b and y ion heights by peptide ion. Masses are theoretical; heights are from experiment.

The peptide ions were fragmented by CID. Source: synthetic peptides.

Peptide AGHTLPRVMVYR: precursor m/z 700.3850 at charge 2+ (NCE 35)
266.125	24	b3
289.158	6	b6++
338.182	18	y2
367.172	41	b4
416.743	12	b8++
437.251	12	y3
460.760	18	y7++
480.257	47	b5
482.263	18	b9++
517.302	24	y8++
531.797	12	b10++
567.826	18	y9++
568.291	47	y4
577.309	24	b6
613.329	29	b11++
636.356	65	y10++
664.866	47	y11++
667.360	47	y5
733.410	12	b7
823.461	24	y6
832.479	12	b8
920.513	29	y7
963.519	18	b9
1033.598	6	y8
1062.588	29	b10
1134.645	12	y9
1225.651	100	b11
1271.704	6	y10

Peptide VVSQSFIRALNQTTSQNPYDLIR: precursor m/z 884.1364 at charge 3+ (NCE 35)
288.203	8	y2
388.719	3	y6++
401.287	15	y3
414.235	3	b4
445.740	3	y7++
494.782	6	b9++
501.267	3	b5
509.769	3	y8++
516.314	12	y4
551.324	5	b10++
553.285	4	y9++
603.809	5	y10++
608.346	3	b11++
648.335	9	b6
654.333	10	y11++
672.375	19	b12++
679.377	9	y5
718.362	12	y12++
722.899	26	b13++
761.419	10	b7
773.423	35	b14++
775.384	44	y13++
776.430	100	y6
816.939	22	b15++
831.926	15	y14++
867.444	21	y15++
890.473	36	y7
917.520	8	b8
937.990	77	b17++
945.495	13	y16++
986.516	4	b18++
988.557	10	b9
1002.037	17	y17++
1018.532	32	y8
1068.048	13	b19++
1075.571	10	y18++
1101.641	37	b10
1105.564	47	y9
1119.087	23	y19++
1125.561	17	b20++
1182.103	17	b21++
1183.117	21	y20++
1206.611	32	y10
1215.684	26	b11
1226.633	36	y21++
1238.645	68	b22++
1276.167	3	y22++
1307.659	14	y11
1343.743	6	b12
1435.718	3	y12
1444.791	4	b13
1545.838	6	b14
1549.760	6	y13
1632.870	1	b15

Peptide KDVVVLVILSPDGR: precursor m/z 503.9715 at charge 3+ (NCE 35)
222.614	4	y4++
232.140	3	y2
266.130	4	y5++
322.672	7	y6++
347.167	2	y3
377.247	12	b7++
379.214	10	y7++
428.748	3	y8++
433.789	44	b8++
442.266	2	b4
444.220	49	y4
485.290	30	y9++
490.331	100	b9++
531.252	67	y5
533.847	61	b10++
541.334	4	b5
644.336	25	y6
654.419	8	b6
753.487	23	b7
757.420	5	y7
866.571	19	b8
979.655	3	b9
1066.687	1	b10

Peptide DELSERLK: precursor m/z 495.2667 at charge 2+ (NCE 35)
147.113	2	y1
245.077	49	b2
260.197	3	y2
316.690	3	y5++
358.161	9	b3
373.232	73	y6++
416.298	21	y3
437.753	65	y7++
445.193	3	b4
545.341	20	y4
632.373	100	y5
730.337	10	b6
745.457	54	y6
843.421	19	b7

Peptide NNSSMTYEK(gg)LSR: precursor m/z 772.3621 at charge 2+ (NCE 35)
229.093	9	b2
262.151	39	y2
316.125	11	b3
375.235	40	y3
403.157	4	b4
455.243	2	y6++
505.767	7	y7++
534.198	4	b5
571.287	4	y8++
585.248	1	b9++
614.803	8	y9++
617.373	50	y4
635.245	8	b6
658.319	33	y10++
685.306	2	b11++
715.341	60	y11++
746.416	91	y5
798.309	4	b7
909.479	73	y6
927.351	9	b8
1010.527	100	y7
1141.567	44	y8
1169.489	19	b9
1228.599	59	y9
1282.573	29	b10
1315.631	28	y10
1369.605	11	b11

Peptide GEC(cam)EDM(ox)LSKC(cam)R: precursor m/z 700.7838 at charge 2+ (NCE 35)
335.150	25	y2
347.102	10	b3
405.702	4	y6++
463.245	28	y3
476.145	5	b4
527.736	4	y8++
533.713	3	b9++
550.277	53	y4
591.172	17	b5
607.752	100	y9++
663.361	29	y5
672.273	5	y10++
738.207	3	b6
810.396	46	y6
851.291	7	b7
925.423	28	y7
938.323	6	b8
1054.466	14	y8
1066.418	3	b9
1214.496	5	y9
1226.449	4	b10

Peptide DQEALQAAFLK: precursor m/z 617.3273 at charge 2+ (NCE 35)
244.093	35	b2
260.197	13	y2
339.203	1	y6++
373.135	25	b3
407.265	72	y3
444.173	32	b4
478.302	35	y4
495.785	2	y9++
549.340	47	y5
557.257	41	b5
559.814	5	y10++
677.398	81	y6
685.315	17	b6
756.352	22	b7
790.482	80	y7
827.389	61	b8
861.519	73	y8
974.458	25	b9
990.562	100	y9
1087.542	31	b10

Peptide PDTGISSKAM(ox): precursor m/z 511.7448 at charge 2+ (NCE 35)
166.053	15	y1
213.087	30	b2
237.090	10	y2
270.128	3	y5++
314.135	21	b3
326.670	2	y6++
365.185	11	y3
371.156	11	b4
393.703	2	b8++
405.705	2	y8++
429.222	11	b9++
452.217	23	y4
463.218	3	y9++
484.240	44	b5
539.249	100	y5
571.272	7	b6
652.333	19	y6
658.304	2	b7
709.355	30	y7
786.399	10	b8
810.403	48	y8
857.436	22	b9
925.430	9	y9